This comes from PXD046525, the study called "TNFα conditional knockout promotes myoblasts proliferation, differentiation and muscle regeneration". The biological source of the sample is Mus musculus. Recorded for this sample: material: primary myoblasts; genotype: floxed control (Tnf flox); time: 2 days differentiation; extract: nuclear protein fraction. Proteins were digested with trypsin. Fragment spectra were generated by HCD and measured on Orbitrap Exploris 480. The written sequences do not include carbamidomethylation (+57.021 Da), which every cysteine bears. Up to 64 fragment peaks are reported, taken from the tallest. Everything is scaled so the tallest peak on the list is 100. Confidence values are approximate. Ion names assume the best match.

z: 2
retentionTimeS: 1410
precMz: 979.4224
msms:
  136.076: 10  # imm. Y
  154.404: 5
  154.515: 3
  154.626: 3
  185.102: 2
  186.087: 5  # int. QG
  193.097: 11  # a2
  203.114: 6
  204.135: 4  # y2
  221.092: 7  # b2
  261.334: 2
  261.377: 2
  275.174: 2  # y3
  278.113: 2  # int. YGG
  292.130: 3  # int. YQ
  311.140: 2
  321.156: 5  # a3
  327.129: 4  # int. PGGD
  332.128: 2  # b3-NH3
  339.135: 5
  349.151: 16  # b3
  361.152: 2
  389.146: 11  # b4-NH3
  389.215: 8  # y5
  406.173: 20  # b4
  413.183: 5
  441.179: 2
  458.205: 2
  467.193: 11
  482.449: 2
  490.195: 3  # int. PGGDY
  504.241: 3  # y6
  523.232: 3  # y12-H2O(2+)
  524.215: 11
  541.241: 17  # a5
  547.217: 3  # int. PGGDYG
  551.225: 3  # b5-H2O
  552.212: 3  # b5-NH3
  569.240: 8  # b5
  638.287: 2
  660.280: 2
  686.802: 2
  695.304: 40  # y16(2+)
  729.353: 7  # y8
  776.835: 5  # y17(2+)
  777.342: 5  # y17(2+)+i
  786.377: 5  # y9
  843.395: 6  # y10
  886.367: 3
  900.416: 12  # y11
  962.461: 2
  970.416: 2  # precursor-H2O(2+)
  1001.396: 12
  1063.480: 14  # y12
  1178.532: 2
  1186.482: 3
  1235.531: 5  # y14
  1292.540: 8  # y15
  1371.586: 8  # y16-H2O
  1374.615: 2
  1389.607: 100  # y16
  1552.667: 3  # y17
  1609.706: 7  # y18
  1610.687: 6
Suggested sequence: GYQGYPGGDYGGGPQDGGAGK, 0.99
Molecular formula: C84H116N24O31 | Monoisotopic mass: 1956.8238 Da | Mass error: +3.3 ppm | Explained intensity: 79% | Bonds covered: 15 of 20 | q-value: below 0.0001 | From protein: AT-rich interactive domain-containing protein 1A (Arid1a, A2BH40) | Position in protein: 308-328